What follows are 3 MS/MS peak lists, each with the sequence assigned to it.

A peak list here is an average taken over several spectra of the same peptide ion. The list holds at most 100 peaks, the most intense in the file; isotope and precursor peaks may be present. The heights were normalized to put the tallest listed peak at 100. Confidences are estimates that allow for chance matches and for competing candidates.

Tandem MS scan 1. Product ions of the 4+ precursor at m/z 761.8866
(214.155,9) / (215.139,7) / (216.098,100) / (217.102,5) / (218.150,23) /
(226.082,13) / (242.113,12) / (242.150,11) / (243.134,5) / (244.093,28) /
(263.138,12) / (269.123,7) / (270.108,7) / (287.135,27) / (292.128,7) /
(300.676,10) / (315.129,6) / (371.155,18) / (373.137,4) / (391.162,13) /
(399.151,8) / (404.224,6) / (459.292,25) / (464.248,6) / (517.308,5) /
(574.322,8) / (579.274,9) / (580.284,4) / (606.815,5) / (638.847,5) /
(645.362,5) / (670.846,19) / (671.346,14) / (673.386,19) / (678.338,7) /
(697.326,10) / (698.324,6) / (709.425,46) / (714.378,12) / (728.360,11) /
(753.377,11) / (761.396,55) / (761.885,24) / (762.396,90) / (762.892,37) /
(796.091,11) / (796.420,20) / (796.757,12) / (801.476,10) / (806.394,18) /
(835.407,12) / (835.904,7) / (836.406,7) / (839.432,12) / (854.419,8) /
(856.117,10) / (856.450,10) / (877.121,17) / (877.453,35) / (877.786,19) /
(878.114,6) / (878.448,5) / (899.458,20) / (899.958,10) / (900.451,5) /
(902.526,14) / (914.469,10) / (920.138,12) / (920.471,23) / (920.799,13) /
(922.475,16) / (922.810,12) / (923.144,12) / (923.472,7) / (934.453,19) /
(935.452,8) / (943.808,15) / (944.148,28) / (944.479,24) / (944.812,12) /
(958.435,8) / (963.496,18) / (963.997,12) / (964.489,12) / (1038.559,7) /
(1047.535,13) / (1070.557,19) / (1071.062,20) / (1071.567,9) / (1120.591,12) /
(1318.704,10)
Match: TNAENEFVTIKKDVDGAYM(+15.99)TKVDLQAK (confident, 99%)
Assignments:
218.150: y2
459.292: y4
574.322: y5
673.386: y6
801.476: y7
902.526: y8
606.815: y10++
670.846: y12++
728.360: y13++
835.407: y15++
899.458: y16++
963.496: y17++
1070.557: y19++
796.091: y21+++
877.121: y23+++
920.138: y24+++
943.808: y25+++
216.098: b2
287.135: b3
638.847: y12-CH4SO++
1038.559: y19-CH4SO++
269.123: b3-H2O
270.108: b3-NH3
399.151: b4-NH3
761.885: parent++++
214.155: int LQ-CO
215.139: int TI
226.082: int EN-H2O
242.150: int LQ
244.093: int EN
292.128: int GAY
315.129: int NAE
373.137: int ENE
391.162: int NEF
217.102: b2 M+1
671.346: y12++ M+1
796.420: y21+++ M+1
796.757: y21+++ M+2
835.904: y15++ M+1
836.406: y15++ M+2
877.453: y23+++ M+1
877.786: y23+++ M+2
878.114: y23+++ M+3
899.958: y16++ M+1
900.451: y16++ M+2
920.471: y24+++ M+1
920.799: y24+++ M+2
944.148: y25+++ M+1
944.479: y25+++ M+2
944.812: y25+++ M+3
963.997: y17++ M+1
964.489: y17++ M+2
1071.062: y19++ M+1
1071.567: y19++ M+2

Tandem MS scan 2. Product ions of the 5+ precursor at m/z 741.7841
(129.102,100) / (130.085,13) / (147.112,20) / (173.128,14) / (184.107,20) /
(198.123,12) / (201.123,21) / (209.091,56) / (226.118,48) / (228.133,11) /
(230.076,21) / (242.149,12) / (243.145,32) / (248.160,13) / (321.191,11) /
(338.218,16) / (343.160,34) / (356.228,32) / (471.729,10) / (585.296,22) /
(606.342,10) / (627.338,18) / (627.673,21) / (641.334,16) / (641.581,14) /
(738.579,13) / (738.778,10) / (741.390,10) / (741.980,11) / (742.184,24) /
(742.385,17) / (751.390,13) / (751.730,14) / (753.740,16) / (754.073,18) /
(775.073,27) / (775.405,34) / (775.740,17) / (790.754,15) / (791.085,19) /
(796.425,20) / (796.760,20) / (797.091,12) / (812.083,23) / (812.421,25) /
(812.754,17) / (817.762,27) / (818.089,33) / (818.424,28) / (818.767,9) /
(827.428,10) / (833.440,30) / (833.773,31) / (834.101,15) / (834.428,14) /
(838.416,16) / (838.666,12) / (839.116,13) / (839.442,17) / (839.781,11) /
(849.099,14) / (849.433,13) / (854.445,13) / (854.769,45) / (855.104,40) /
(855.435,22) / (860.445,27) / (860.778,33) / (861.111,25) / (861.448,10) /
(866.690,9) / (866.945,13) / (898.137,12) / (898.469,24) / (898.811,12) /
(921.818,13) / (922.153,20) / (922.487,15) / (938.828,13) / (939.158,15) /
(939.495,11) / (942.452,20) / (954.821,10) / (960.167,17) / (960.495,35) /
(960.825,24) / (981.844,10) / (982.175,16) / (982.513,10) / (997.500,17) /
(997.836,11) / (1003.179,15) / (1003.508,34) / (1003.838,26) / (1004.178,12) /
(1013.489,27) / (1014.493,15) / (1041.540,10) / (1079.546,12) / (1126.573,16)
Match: NKLNDLEDALQQAKEDLARLLRDYQELM(+15.99)NTK (confident, 99%)
Assignments:
147.112: y1
248.160: y2
627.338: y15+++
775.073: y19+++
817.762: y20+++
860.445: y21+++
898.137: y22+++
921.818: y23+++
960.167: y24+++
1003.179: y25+++
243.145: b2
356.228: b3
585.296: b5
827.428: b7
942.452: b8
471.729: b8++
1013.489: b9
1126.573: b10
129.102: y1-H2O
130.085: y1-NH3
226.118: b2-NH3
338.218: b3-H2O
343.160: int LND
627.673: y15+++ M+1
775.405: y19+++ M+1
775.740: y19+++ M+2
818.089: y20+++ M+1
818.424: y20+++ M+2
818.767: y20+++ M+3
860.778: y21+++ M+1
861.111: y21+++ M+2
861.448: y21+++ M+3
898.469: y22+++ M+1
898.811: y22+++ M+2
922.153: y23+++ M+1
922.487: y23+++ M+2
960.495: y24+++ M+1
960.825: y24+++ M+2
1003.508: y25+++ M+1
1003.838: y25+++ M+2
1004.178: y25+++ M+3
1014.493: b9 M+1

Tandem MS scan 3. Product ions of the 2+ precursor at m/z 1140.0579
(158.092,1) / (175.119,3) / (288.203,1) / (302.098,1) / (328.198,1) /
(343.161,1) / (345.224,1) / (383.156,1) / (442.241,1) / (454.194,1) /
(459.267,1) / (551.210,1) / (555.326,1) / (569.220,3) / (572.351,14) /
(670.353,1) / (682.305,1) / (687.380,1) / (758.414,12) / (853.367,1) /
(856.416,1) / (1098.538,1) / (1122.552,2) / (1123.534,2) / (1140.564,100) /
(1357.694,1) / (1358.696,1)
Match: YENELC(+57.02)LRQSVEADINGLR (probable, 90%)
Assignments:
175.119: y1
288.203: y2
345.224: y3
459.267: y4
572.351: y5
687.380: y6
758.414: y7
158.092: y1-NH3
328.198: y3-NH3
442.241: y4-NH3
555.326: y5-NH3
670.353: y6-NH3
343.161: int DIN

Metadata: Organism(s): Homo sapiens. Fragmented by HCD.